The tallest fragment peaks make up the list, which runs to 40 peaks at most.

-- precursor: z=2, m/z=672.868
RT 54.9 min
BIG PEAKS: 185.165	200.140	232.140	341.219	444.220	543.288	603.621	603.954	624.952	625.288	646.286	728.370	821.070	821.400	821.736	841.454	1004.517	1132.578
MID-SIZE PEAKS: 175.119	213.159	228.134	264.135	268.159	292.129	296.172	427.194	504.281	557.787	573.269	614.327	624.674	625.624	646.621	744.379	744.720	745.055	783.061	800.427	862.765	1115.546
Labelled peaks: 175.119 y1, 185.165 a2, 200.140 internal-VQ-CO, 213.159 b2, 228.134 internal-VQ, 232.140 y2, 264.135 internal-QY-CO, 292.129 internal-QY, 341.219 b3, 427.194 y4-NH3, 444.220 y4, 504.281 b4, 543.288 y5, 557.787 y10-H2O++, 614.327 y6, 728.370 y7, 841.454 y8, 1004.517 y9, 1115.546 y10-NH3, 1132.578 y10
Sequences that fit:
* LVQYLNAVPDGR - 99%
Modifications: none; Molecular formula: C60H97N17O18; Theoretical neutral mass: 1343.7197 Da; Intensity explained: 54%; Backbone bonds with an ion: 9 of 11; Protein: Cell migration-inducing and hyaluronan-binding protein (Cemip, Q8BI06); Taxon: Mus musculus

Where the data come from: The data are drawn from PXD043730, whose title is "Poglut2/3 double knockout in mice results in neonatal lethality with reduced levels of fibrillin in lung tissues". organism=Mus musculus. Conditioned serum-free medium (acetone precipitated) or decellularized ECM (urea scraped); reduced with TCEP, alkylated with iodoacetamide, trypsin digested, C18 ZipTip desalted; nanoLC C18 90 min gradient, Q Exactive Plus, positive mode, top-10 HCD DDA. Proteins were proteolysed with trypsin. Fragmentation was done with HCD.